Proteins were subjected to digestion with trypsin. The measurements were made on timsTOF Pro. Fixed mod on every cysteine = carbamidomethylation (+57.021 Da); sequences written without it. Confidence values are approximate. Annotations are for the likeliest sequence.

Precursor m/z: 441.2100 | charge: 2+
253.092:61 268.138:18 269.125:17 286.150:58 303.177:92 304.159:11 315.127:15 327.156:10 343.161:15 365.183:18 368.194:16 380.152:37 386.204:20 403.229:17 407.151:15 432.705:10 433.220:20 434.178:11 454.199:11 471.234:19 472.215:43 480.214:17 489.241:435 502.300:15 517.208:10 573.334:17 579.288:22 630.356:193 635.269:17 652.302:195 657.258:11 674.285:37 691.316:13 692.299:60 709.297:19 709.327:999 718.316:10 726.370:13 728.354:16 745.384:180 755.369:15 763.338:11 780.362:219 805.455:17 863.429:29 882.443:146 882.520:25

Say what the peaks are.
303.177 -> y2, 489.241 -> y4, 652.302 -> y5, 709.327 -> y6, 780.362 -> y7, 286.150 -> y2-NH3, 471.234 -> y4-H2O, 472.215 -> y4-NH3, 691.316 -> y6-H2O, 692.299 -> y6-NH3, 763.338 -> y7-NH3, 315.127 -> internal GEQ

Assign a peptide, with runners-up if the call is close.
1. TAGYGEQR, 99%

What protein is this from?
Phosphoribosylformylglycinamidine synthase subunit PurQ (purQ, Q9A5F3), residues 128 to 135.